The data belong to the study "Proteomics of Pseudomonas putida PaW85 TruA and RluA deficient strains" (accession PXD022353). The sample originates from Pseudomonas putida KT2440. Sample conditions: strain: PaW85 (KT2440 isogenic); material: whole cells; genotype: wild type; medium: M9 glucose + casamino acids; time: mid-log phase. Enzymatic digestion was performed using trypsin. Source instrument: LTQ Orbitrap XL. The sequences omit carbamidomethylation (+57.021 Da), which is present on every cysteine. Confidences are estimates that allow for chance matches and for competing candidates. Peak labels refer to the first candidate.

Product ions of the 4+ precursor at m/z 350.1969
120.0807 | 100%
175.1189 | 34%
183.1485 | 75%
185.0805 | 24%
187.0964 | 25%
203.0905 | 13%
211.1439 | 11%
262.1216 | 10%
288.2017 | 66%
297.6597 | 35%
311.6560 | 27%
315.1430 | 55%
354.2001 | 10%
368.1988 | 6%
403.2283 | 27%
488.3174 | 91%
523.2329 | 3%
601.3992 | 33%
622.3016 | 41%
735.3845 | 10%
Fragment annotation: 175.1189 (y1+ +R); 288.2017 (y2+ +I); 403.2283 (y3+ +D); 523.2329 (b5+); 262.1216 (b5++); 622.3016 (b6+ +V); 311.6560 (b6++); 735.3845 (b7+ +I); 368.1988 (b7++); 120.0807 (imm. F)
Call: RDHGGVIFLDIR - 99%
Modified residues: none | Formula: C62H100N20O17 | Monoisotopic mass: 1396.7575 Da | Precursor mass error: +0.7 ppm | Share of listed intensity explained: 47% | Species: Pseudomonas putida | Neutral mass: 1396.758 Da